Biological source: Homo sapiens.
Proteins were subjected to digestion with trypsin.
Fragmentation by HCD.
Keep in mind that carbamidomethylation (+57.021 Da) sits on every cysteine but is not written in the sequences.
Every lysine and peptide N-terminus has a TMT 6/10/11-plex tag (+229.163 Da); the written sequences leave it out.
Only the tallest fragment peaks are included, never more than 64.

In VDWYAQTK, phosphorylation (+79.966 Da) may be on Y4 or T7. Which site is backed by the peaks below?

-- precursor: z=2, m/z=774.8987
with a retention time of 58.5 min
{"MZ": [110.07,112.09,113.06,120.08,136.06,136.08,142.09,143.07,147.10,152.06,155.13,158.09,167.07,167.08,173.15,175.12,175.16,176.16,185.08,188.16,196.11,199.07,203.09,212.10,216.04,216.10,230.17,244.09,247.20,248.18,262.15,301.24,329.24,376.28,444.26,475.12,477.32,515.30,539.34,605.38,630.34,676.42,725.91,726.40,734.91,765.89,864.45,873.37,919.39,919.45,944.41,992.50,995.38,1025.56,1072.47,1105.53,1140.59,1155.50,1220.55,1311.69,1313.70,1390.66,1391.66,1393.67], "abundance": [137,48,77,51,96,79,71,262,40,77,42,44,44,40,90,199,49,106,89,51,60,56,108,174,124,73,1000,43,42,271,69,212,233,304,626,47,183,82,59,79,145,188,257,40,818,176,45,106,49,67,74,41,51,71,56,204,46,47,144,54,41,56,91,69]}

Y4 is the site: VDWY[Phospho]AQTK. Y4 fits y2 at 477.32, y4 at 676.42 and b4 at 873.37; the alternative, T7, fails to.

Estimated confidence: 0.99
Fragment ions:
230.17,cleaved tag
444.26,b2
376.28,y1
725.91,precursor-H3PO4^2
329.24,b1
301.24,a1
1105.53,y6
676.42,y4
477.32,y2
765.89,precursor-H2O^2
630.34,b3
1220.55,y7
216.04,Imm-Y(ph)
873.37,b4
136.08,Imm-Y
605.38,y3
944.41,b5
919.45,y5
1072.47,b6
1155.50,b7-H2O